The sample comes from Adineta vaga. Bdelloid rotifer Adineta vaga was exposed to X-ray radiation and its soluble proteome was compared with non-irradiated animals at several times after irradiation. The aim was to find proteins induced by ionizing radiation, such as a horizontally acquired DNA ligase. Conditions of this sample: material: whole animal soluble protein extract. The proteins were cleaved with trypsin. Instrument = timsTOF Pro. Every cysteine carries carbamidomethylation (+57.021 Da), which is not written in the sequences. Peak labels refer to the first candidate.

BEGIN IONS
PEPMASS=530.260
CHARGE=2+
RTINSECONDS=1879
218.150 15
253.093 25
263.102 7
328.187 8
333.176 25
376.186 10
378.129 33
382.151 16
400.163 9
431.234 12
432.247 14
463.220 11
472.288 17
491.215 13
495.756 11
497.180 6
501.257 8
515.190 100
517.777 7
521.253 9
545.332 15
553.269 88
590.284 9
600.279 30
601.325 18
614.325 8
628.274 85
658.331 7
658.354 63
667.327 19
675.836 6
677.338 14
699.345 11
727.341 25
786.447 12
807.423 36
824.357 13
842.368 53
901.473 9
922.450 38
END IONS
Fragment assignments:
| m/z | ion |
|---|---|
| 218.150 | y2 +AK |
| 333.176 | y3 +D |
| 432.247 | y4 +V |
| 545.332 | y5 +I |
| 807.423 | y7 +FD |
| 922.450 | y8 +D |
| 253.093 | b2 +HD |
| 400.163 | b3 +F |
| 515.190 | b4 +D |
| 628.274 | b5 +I |
| 727.341 | b6 +V |
| 842.368 | b7 +D |
| 382.151 | b3-H2O |
| 497.180 | b4-H2O |
| 824.357 | b7-H2O |
| 600.279 | a5 |
| 699.345 | a6 |
| 521.253 | prec-H2O++ |
| 263.102 | int DF |
| 328.187 | int DIV |
| 376.186 | int FDI |
| 378.129 | int DFD |
| 491.215 | int DFDI |
Possible peptides: {"HDFDIVDAK": 0.99}
PTMs: none
Calculated monoisotopic mass: 1058.5033 Da
Matched intensity: 65%
Bonds covered: 7 of 8
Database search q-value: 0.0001
Measured neutral mass: 1058.505 Da